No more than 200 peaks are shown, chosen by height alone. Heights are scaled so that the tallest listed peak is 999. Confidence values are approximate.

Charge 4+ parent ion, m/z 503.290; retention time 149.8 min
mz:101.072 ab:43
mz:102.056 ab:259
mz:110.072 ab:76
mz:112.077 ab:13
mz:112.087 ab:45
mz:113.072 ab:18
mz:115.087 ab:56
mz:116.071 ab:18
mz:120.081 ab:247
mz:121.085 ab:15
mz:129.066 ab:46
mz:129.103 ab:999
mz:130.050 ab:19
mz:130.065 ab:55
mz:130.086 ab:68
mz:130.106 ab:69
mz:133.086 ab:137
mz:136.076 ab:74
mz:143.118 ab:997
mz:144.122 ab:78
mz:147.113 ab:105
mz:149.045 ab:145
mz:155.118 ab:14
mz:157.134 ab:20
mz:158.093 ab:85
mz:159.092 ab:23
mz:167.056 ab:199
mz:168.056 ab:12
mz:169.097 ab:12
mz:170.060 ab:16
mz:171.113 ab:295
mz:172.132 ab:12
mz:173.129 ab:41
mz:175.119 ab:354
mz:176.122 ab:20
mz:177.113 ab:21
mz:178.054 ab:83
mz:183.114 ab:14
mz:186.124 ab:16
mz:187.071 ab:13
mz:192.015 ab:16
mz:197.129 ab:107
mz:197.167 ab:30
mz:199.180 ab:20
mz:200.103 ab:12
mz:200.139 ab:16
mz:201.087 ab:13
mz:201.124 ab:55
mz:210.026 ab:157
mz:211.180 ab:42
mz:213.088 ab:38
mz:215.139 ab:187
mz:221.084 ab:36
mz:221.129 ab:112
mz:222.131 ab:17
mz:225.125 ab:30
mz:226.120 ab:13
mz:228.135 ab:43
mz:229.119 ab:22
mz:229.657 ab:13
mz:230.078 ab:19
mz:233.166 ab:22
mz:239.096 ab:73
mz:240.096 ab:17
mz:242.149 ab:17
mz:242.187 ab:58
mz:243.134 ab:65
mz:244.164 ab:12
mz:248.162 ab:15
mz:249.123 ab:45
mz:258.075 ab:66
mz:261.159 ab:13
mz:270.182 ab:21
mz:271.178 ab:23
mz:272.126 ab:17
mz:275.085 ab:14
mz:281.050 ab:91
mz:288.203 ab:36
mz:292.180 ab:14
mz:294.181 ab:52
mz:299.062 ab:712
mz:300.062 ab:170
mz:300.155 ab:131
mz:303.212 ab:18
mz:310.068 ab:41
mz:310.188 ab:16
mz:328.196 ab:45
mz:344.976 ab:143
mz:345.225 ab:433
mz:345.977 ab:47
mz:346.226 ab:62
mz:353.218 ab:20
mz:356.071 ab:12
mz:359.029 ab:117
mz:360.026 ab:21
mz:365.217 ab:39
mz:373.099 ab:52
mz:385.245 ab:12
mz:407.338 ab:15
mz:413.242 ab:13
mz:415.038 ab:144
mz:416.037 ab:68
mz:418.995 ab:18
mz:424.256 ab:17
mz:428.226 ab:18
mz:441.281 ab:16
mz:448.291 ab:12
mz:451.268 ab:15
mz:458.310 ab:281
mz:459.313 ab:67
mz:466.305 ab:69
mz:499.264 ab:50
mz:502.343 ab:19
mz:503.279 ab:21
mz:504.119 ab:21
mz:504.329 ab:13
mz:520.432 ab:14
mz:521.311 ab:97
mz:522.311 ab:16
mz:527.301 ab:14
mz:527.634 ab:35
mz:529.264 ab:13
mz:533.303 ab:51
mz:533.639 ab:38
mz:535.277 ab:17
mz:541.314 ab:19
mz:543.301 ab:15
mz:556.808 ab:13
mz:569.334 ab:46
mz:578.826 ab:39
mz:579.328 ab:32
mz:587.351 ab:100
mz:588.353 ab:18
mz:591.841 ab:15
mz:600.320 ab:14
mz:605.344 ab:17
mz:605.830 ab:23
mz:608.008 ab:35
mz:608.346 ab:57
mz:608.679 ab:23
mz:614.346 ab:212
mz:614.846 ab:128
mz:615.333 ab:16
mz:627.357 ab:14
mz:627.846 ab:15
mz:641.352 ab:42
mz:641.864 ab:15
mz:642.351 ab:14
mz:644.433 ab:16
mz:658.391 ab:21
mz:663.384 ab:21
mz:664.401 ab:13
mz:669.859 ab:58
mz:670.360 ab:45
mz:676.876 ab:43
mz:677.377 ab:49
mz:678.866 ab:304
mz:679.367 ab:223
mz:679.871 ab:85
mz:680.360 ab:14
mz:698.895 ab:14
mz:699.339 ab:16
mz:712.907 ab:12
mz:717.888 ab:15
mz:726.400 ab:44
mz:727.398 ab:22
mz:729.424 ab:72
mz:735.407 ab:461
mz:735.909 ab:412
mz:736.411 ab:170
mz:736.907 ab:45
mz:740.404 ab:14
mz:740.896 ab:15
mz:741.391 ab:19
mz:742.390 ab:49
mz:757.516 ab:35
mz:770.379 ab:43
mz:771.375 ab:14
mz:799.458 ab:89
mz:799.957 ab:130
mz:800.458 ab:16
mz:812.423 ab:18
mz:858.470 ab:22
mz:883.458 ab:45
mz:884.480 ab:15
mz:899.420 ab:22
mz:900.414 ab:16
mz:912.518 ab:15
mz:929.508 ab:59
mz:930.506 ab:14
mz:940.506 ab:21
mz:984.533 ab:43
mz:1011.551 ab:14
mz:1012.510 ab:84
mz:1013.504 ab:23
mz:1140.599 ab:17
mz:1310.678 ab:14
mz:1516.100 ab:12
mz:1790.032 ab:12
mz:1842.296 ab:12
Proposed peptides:
#1 GLELKLEAARAEAAELGLR: 0.99
Modified residues: none
Share of listed intensity explained: 50%
Backbone bonds with an ion: 17 of 18
Organism: Homo sapiens
Neutral mass: 2009.131 Da
Fragment assignments: 143.12 is a2 | 735.41 is y14++ | 345.23 is y3 | 735.91 is y14++ isotope | 175.12 is y1 | 678.87 is y13++ | 171.11 is b2 | 458.31 is y4 | 102.06 is imm(E) | 679.37 is y13++ isotope | 614.35 is y12++ | 215.14 is int LE-CO | 736.41 is y14++ 2nd isotope | 300.16 is b3 | 799.96 is y15++ isotope | 614.85 is y12++ isotope | 587.35 is y5 | 799.46 is y15++ | 679.87 is y13++ 2nd isotope | 158.09 is y1-NH3 | 144.12 is a2 isotope | 729.42 is y7 | 459.31 is y4 isotope | 243.13 is int LE | 346.23 is y3 isotope | 929.51 is y9 | 242.19 is int LK | 669.86 is y13-H2O++ | 294.18 is y5++ | 533.30 is y15+++ | 677.38 is b13++ isotope | 569.33 is y5-H2O | 670.36 is y13-H2O++ isotope | 112.09 is imm(R-NH3) | 736.91 is y14++ 3rd isotope | 328.20 is y3-NH3 | 726.40 is y14-H2O++ | 676.88 is b13++ | 578.83 is y11++ | 365.22 is y7++ | 533.64 is y15+++ isotope | 288.20 is y2 | 579.33 is y11++ isotope | 225.13 is int LE-H2O | 605.83 is y12-NH3++ | 271.18 is y2-NH3 | 858.47 is y8 | 658.39 is y6 | 176.12 is y1 isotope | 428.23 is int EAAR | 588.35 is y5 isotope | 605.34 is y12-H2O++ | 272.13 is int EAA | 800.46 is y15++ 2nd isotope | 441.28 is y4-NH3 | 543.30 is y10++ | 930.51 is y9 isotope | 413.24 is b4 | 201.09 is int EA | 229.66 is y4++ | 385.25 is a4

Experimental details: The specimen is from Homo sapiens. Proteins were digested with trypsin. Ion dissociation was performed by HCD.